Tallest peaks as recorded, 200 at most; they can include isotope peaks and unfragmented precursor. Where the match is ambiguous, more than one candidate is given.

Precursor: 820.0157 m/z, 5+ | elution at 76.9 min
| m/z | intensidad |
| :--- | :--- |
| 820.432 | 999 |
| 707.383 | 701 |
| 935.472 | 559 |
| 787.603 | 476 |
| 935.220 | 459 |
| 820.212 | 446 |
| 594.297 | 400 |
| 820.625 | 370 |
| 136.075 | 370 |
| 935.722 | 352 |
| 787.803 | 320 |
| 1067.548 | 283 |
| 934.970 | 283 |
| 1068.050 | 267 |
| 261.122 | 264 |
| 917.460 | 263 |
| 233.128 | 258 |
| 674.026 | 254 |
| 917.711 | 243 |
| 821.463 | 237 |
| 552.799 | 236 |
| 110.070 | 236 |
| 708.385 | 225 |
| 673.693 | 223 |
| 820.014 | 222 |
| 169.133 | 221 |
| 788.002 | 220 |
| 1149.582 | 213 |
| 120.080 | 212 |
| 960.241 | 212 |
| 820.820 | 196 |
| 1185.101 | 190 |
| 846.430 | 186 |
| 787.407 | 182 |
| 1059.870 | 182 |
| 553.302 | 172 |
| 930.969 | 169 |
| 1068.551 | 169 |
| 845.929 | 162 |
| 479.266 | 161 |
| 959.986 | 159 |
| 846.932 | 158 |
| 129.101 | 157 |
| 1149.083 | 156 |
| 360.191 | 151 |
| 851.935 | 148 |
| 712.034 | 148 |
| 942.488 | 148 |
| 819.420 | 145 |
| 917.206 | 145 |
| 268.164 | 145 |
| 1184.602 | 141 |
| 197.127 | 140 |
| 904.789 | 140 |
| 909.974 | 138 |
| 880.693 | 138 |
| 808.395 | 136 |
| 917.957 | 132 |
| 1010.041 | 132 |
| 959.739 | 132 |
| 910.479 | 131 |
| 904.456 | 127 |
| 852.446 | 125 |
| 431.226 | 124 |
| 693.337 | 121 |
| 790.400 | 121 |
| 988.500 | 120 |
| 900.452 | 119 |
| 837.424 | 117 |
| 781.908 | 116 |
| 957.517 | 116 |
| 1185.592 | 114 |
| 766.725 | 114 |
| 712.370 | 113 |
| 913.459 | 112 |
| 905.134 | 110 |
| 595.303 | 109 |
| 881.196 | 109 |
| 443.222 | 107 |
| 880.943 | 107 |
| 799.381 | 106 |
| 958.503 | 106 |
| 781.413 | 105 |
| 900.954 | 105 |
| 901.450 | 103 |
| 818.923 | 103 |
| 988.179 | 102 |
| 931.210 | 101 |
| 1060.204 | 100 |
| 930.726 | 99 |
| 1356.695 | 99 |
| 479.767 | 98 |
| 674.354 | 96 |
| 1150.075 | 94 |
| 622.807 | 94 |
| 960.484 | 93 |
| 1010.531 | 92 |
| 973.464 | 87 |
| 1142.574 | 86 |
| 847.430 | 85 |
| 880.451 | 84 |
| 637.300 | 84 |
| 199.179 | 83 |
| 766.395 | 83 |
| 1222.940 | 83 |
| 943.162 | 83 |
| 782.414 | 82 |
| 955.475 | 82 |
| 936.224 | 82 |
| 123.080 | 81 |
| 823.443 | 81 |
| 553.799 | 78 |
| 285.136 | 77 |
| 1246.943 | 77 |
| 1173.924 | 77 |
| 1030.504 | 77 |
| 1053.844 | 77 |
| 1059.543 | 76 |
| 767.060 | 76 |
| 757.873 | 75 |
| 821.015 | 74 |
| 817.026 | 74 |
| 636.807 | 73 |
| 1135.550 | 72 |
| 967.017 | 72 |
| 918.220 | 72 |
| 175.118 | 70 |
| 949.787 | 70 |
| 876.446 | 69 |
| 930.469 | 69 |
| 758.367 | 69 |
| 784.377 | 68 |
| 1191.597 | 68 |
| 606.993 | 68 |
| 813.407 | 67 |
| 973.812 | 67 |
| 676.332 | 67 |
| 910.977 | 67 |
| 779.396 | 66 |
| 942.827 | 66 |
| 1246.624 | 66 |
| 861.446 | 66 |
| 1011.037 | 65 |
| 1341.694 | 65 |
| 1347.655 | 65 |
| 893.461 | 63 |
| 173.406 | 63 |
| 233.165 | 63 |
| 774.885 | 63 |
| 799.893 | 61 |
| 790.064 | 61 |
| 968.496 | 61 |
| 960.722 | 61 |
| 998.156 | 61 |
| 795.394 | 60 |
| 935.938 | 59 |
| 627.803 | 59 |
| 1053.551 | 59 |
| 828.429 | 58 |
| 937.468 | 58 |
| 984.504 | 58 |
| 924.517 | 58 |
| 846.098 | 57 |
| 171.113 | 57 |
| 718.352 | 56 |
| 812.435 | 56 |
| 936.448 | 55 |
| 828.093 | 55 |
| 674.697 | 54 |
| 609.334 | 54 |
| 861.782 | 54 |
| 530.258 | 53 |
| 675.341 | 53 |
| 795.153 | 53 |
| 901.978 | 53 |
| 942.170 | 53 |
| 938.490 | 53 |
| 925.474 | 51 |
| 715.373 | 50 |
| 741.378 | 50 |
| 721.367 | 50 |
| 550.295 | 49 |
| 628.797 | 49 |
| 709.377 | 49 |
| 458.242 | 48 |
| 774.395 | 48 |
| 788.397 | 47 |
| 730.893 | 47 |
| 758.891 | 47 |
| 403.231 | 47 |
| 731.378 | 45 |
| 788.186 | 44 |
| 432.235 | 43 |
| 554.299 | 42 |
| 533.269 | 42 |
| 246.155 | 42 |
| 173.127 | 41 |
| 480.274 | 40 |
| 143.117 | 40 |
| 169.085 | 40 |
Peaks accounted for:
175.118,y1 +R
246.155,y2 +A
594.297,y5 +FSN
707.383,y6 +I
957.517,y8 +HL
479.266,y8++
552.799,y9++ +F
1347.655,y11 +QD
730.893,y12++ +L
781.413,y13++ +T
845.929,y14++ +E
909.974,y15++ +K
606.993,y15+++
1010.041,y17++ +SL
673.693,y17+++
1067.548,y18++ +N[Deamidated]
712.034,y18+++
1149.083,y19++ +Y
766.395,y19+++
1184.602,y20++ +A
790.064,y20+++
861.446,y22+++ +TL
904.456,y23+++ +E
942.170,y24+++ +I
1059.543,y27+++ +NTH
261.122,b2 +YP
360.191,b3 +V
431.226,b4 +A
693.337,b6 +FD
1135.550,b10
636.807,b11++ +H
757.873,b13++ +IE
808.395,b14++ +T
900.452,b16++ +LA
998.156,b26+++
837.424,y14-NH3++
627.803,b11-H2O++
799.381,b14-H2O++
799.893,b14-NH3++
973.464,b17-NH3++
1030.504,b18-H2O++
233.128,a2
403.231,a4
820.014,prec^5
143.117,internal VA-CO
169.133,internal PV-CO
171.113,internal VA
197.127,internal PV
268.164,internal PVA
285.136,internal FH
443.222,internal NINT
530.258,internal PVAFD
110.070,immonium H
120.080,immonium F
136.075,immonium Y
479.767,y8++ isotope
553.302,y9++ isotope
553.799,y9++ 2nd isotope
554.299,y9++ 3rd isotope
595.303,y5 isotope
674.026,y17+++ isotope
708.385,y6 isotope
712.370,y18+++ isotope
766.725,y19+++ isotope
767.060,y19+++ 2nd isotope
781.908,y13++ isotope
782.414,y13++ 2nd isotope
790.400,y20+++ isotope
820.212,prec^5 isotope
846.430,y14++ isotope
846.932,y14++ 2nd isotope
847.430,y14++ 3rd isotope
861.782,y22+++ isotope
900.954,b16++ isotope
901.450,b16++ 2nd isotope
904.789,y23+++ isotope
910.479,y15++ isotope
910.977,y15++ 2nd isotope
1059.870,y27+++ isotope
1060.204,y27+++ 2nd isotope
1068.050,y18++ isotope
1068.551,y18++ 2nd isotope
1149.582,y19++ isotope
1150.075,y19++ 2nd isotope
1185.101,y20++ isotope
Ranking:
1) YPVAFDNINTHIETLAYN[Deamidated]SLKETLQDFHLIFSNAR (prob. 0.95)
Modifications: deamidation on N18 | Calculated mass: 4095.0378 Da | Error: +1.1 ppm | Share of listed intensity explained: 48% | Backbone bonds with an ion: 25 of 34 | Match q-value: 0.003 | Protein: Transcription regulatory protein SNF2 (SNF2, P22082) | Taxon: Saccharomyces cerevisiae | Measured neutral mass: 4095.042 Da | Stretches of unproven order: Y1-P2, F5-D6, N7-I8, N9-T10, S19-L20, Q25-D26, H28-L29, F31-N33

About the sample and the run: The material is from Saccharomyces cerevisiae. The proteins underwent trypsin digestion. Instrument used: LTQ Orbitrap Elite. Fragmentation used: HCD.